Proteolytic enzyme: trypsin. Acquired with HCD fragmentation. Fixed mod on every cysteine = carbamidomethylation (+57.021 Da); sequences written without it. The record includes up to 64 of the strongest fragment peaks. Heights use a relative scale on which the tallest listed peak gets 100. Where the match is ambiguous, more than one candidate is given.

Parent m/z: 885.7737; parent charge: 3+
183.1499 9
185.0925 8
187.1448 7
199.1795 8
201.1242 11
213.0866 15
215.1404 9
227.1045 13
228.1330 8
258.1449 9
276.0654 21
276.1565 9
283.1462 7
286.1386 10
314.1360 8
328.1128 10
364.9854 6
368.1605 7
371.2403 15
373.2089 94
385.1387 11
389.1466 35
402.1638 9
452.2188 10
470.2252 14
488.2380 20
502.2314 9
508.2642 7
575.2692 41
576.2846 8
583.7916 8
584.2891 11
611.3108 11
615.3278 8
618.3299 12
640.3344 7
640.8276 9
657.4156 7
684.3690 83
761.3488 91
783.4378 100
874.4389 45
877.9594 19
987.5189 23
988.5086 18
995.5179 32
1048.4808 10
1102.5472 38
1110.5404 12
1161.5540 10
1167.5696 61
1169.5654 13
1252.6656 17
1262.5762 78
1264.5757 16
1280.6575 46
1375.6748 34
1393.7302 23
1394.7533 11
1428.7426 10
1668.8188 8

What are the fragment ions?
y2 = 276.16, y3 = 373.21, y4 = 488.24, y5 = 575.27, y6 = 761.35, y7 = 874.44, y8 = 987.52, y9 = 1102.55, y10 = 1262.58, y11 = 1375.67, b2 = 215.14, b3 = 371.24, b6 = 684.37, b7 = 783.44, b9 = 995.52, b10 = 1110.54, b11 = 1167.57, b11++ = 584.29, b12 = 1280.66, b12++ = 640.83, b13 = 1393.73, y2-H2O = 258.14, y4-H2O = 470.23, a2 = 187.14, a12 = 1252.67, internal PD-CO = 185.09, internal PD = 213.09, internal PE = 227.10, internal CD = 276.07, internal N[Deamidated]GL = 286.14, internal PTD = 314.14, internal PDN[Deamidated] = 328.11, internal PDN[Deamidated]G = 385.14, internal WSD = 389.15, internal LLCD = 502.23

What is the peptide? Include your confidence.
ITRPTDVPDN[Deamidated]GLLCDLLWSDPEK
Conf.: 98%

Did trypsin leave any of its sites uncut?
Missed cleavages: none.

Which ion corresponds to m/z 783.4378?
m/z 783.4378 corresponds to b7, i.e. the first 7 residues (ITRPTDV), charge 1+.

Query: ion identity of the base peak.
The peak at m/z 783.4378 is the ion b7, which here means the first 7 residues (ITRPTDV), charge 1+.